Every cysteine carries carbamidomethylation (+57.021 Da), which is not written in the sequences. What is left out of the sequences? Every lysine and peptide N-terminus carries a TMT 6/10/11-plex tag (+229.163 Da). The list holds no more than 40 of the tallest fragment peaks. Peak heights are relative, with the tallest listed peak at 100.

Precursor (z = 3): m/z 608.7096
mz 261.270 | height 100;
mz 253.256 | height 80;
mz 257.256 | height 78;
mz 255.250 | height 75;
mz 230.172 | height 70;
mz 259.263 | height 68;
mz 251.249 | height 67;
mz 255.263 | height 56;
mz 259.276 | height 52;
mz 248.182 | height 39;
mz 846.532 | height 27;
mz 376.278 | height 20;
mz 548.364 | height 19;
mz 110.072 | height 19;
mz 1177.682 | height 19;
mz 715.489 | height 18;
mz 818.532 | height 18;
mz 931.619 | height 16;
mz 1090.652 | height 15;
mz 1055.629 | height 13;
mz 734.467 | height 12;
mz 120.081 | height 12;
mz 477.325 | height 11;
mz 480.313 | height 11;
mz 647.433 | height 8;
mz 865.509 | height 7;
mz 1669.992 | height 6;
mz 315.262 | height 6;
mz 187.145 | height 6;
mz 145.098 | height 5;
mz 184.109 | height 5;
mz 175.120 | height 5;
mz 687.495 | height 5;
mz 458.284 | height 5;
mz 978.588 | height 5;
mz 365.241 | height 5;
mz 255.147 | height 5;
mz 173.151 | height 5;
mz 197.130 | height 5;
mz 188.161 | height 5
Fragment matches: cleaved tag at 230.172, y1 at 376.278, y2 at 477.325, b4++ at 480.313, y3 at 548.364, y4 at 647.433, a2 at 687.495, b2 at 715.489, y5 at 734.467, a3 at 818.532, b3 at 846.532, y6 at 865.509, y7 at 978.588, b5 at 1090.652, b6 at 1177.682
Interpretation: KQMLMSVATK
Reliability: 0.99
Formula: C72[13C]12H149N16[15N]3O20S2
Calculated mass: 1823.0981 Da
Mass error: +4.8 ppm
Explained intensity: 26%
Neutral mass: 1823.107 Da
Stretches of unproven order: K1-Q2

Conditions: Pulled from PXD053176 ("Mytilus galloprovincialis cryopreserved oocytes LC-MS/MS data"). The sample was obtained from Mytilus galloprovincialis. The sample: material: oocytes; multiplexed conditions: seawater control, DMSO 1.5 M, ethylene glycol 1.5 M, each cryoprotectant with flash freezing or monitored slow freezing; fraction: 8. The digestion used trypsin. Instrument | LTQ Orbitrap Elite.